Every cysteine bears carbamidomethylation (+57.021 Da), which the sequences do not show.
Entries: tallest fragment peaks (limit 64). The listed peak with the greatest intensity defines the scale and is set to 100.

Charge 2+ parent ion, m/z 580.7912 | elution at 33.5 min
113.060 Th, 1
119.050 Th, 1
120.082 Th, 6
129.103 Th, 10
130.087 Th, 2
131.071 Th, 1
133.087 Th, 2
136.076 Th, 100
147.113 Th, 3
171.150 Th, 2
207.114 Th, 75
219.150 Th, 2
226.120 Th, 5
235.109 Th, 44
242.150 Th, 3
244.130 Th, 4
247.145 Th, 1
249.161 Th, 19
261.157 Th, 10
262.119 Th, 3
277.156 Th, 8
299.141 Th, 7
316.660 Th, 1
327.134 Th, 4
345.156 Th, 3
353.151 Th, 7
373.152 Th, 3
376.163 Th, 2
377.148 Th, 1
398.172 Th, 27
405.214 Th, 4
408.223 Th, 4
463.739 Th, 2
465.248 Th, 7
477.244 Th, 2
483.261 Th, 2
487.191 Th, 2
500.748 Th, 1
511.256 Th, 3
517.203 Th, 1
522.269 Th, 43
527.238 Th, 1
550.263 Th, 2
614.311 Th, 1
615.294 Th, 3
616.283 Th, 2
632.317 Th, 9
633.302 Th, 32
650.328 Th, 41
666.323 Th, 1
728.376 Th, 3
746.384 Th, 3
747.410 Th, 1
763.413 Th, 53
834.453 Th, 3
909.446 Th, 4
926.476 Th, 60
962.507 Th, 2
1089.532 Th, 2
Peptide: AYYLQGGFNK
ID confidence: 99%
Modifications: none
Monoisotopic mass: 1159.5662 Da
Intensity explained: 90%
Bonds covered: 9 of 9
Protein match: Dual specificity protein phosphatase 7 (DUSP7, Q16829)
Protein positions: 168-177
Taxon: Homo sapiens
Observed mass: 1159.568 Da
Order not shown by the fragments: none
Fragment matches: 120.082 [Imm-F]; 129.103 [y1-H2O]; 130.087 [y1-NH3]; 136.076 [Imm-Y]; 147.113 [y1]; 207.114 [a2]; 235.109 [b2]; 242.150 [internal-LQ]; 244.130 [y2-NH3]; 249.161 [internal-YL-CO]; 261.157 [y2]; 262.119 [internal-FN]; 277.156 [internal-YL]; 299.141 [internal-YY-CO]; 327.134 [internal-YY]; 376.163 [internal-GGFN]; 398.172 [b3]; 405.214 [internal-YLQ]; 408.223 [y3]; 463.739 [y8++]; 465.248 [y4]; 483.261 [a4]; 511.256 [b4]; 522.269 [y5]; 633.302 [y6-NH3]; 650.328 [y6]; 746.384 [y7-NH3]; 763.413 [y7]; 909.446 [y8-NH3]; 926.476 [y8]; 1089.532 [y9]

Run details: The sample originates from Homo sapiens. Ion dissociation was performed by HCD.